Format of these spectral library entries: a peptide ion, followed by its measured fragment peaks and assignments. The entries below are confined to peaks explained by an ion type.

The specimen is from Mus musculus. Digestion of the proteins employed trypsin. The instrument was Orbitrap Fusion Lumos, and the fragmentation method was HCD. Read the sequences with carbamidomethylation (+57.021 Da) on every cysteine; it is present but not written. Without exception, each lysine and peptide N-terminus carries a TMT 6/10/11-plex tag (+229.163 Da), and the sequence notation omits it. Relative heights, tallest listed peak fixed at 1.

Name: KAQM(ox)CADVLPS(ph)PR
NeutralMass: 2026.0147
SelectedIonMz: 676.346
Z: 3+
MZ: [175.119,230.170,255.145,272.172,393.766,438.246,640.331,643.691,650.399,689.866,746.407,836.462,1215.656]
ab: [0.508,0.754,0.162,1.000,0.235,0.457,0.756,0.970,0.434,0.274,0.093,0.149,0.176]
assignment: ["y(1)","intact tag","y(2)-NH3","y(2)","b(3)(2+)","y(4)-H3PO4","b(7)(2+)","precursor-H3PO4(3+)","y(6)-H3PO4","b(8)(2+)","b(9)(2+)","y(8)-H3PO4","b(7)-CH4SO"]
Estimated confidence: 0.99

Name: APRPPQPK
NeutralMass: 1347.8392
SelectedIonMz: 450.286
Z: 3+
MZ: [112.087,230.170,273.213,301.208,317.203,317.697,376.276,473.329,524.827,537.335,584.362,698.441,795.492]
ab: [0.055,1.000,0.109,0.180,0.031,0.061,0.172,0.278,0.043,0.216,0.041,0.030,0.052]
assignment: ["immonium R-NH3","intact tag","a(1)","b(1)","b(4)-H2O(2+)","b(4)-NH3(2+)","y(1)","y(2)","y(7)(2+)","b(3)-NH3","y(3)-NH3","y(4)","y(5)"]
Estimated confidence: 0.99

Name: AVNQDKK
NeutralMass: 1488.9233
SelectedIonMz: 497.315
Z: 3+
MZ: [230.170,273.213,301.208,367.271,372.281,376.276,400.276,424.784,488.813,491.640,514.319,537.321,545.835,557.836,595.369,642.377,733.534,757.405,1090.659]
ab: [1.000,0.140,0.295,0.468,0.047,0.202,0.171,0.042,0.042,0.091,0.111,0.036,0.194,0.057,0.198,0.071,0.052,0.443,0.034]
assignment: ["intact tag","a(1)","b(1)","y(2)(2+)","a(2)","y(1)","b(2)","y(3)(2+)","y(4)(2+)","precursor-NH3(3+)","b(3)","y(5)-NH3(2+)","y(5)(2+)","b(6)(2+)","y(6)(2+)","b(4)","y(2)","b(5)","y(5)"]
Estimated confidence: 0.99